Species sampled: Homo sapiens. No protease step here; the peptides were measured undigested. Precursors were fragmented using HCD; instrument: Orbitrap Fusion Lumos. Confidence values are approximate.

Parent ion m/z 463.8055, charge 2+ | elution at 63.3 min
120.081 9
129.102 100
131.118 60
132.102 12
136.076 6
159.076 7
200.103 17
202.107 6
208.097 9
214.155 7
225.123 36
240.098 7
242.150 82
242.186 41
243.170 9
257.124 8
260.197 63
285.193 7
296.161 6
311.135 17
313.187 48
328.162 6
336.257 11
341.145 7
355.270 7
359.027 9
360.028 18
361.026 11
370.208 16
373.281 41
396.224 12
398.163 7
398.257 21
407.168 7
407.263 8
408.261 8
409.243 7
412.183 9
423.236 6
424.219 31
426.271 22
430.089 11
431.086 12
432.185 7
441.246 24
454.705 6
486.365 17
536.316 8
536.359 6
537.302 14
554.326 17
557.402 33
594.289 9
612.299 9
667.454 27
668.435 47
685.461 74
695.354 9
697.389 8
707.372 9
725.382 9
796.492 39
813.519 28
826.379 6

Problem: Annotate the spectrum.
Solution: {"132.102": "y1", "260.197": "y2", "373.281": "y3", "486.365": "y4", "557.402": "y5", "685.461": "y6", "813.519": "y7", "407.263": "y7^2+", "242.150": "b2", "370.208": "b3", "441.246": "b4", "554.326": "b5", "398.257": "b7^2+", "242.186": "y2-18", "243.170": "y2-17", "355.270": "y3-18", "668.435": "y6-17", "796.492": "y7-17", "225.123": "b2-17", "423.236": "b4-18", "424.219": "b4-17", "536.316": "b5-18", "537.302": "b5-17", "214.155": "a2", "200.103": "QA internal", "257.124": "QQ internal", "313.187": "QAI internal", "328.162": "QQA internal", "426.271": "QAIL internal"}

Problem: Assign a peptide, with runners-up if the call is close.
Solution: {"LQQAILKI": "very high"}

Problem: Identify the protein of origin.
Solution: Calmodulin-regulated spectrin-associated protein 1 (CAMSAP1, Q5T5Y3), residues 1034 to 1041.

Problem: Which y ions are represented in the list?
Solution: y1, y2, y3, y4, y5, y6 and y7.

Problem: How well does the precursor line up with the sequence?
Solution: m/z (calc) = 463.8053; error = +0.4 ppm.